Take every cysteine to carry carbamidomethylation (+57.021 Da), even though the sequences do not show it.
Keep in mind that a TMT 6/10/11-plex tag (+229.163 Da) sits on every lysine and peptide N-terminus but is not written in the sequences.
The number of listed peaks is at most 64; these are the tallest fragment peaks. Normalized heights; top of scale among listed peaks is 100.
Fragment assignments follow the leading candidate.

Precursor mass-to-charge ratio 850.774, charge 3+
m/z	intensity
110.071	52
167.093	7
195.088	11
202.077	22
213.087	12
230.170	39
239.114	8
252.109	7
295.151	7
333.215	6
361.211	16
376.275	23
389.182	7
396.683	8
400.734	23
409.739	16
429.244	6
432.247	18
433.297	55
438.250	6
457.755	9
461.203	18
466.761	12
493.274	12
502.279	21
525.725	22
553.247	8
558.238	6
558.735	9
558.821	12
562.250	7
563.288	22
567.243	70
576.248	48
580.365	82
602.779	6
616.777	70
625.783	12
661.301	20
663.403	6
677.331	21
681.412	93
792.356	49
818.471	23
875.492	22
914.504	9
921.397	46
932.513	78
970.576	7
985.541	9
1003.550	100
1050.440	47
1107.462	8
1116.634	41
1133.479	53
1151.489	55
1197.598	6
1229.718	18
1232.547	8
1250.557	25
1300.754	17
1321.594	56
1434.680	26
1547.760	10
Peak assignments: 376.275 -> y1 | 433.297 -> y2 | 580.365 -> y3 | 681.412 -> y4 | 818.471 -> y5 | 409.739 -> y5++ | 875.492 -> y6 | 438.250 -> y6++ | 932.513 -> y7 | 466.761 -> y7++ | 1003.550 -> y8 | 502.279 -> y8++ | 1116.634 -> y9 | 558.821 -> y9++ | 1229.718 -> y10 | 1300.754 -> y11 | 361.211 -> b1 | 432.247 -> b2 | 563.288 -> b3 | 677.331 -> b4 | 792.356 -> b5 | 921.397 -> b6 | 1050.440 -> b7 | 1151.489 -> b8 | 1250.557 -> b9 | 1321.594 -> b10 | 1434.680 -> b11 | 1547.760 -> b12 | 663.403 -> y4-H2O | 400.734 -> y5-H2O++ | 429.244 -> y6-H2O++ | 914.504 -> y7-H2O | 457.755 -> y7-H2O++ | 985.541 -> y8-H2O | 493.274 -> y8-H2O++ | 1133.479 -> b8-H2O | 1232.547 -> b9-H2O | 333.215 -> a1 | 167.093 -> internal GH-CO | 195.088 -> internal GH | 239.114 -> internal HT | 252.109 -> internal GGH | 110.071 -> imm H | 230.170 -> cleaved tag
Plausible peptides: {"MAMNDEETVALIAGGHTFGK": 0.99}
Modifications: only the fixed ones
Share of listed intensity explained: 77%
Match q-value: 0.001
Observed mass: 2549.300 Da
Order not shown by the fragments: none

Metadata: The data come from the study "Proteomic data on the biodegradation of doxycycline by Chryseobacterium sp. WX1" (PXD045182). Organism of origin: Chryseobacterium sp. P567. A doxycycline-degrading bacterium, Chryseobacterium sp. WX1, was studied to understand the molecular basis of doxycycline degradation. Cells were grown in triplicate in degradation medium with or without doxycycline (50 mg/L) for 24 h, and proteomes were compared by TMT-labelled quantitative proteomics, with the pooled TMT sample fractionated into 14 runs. Conditions of this sample: strain: WX1; material: cells; time: 24 h; medium: doxycycline degradation medium. Digestion of the proteins employed trypsin. Instrument used: Orbitrap Exploris 480. Fragmentation used: HCD.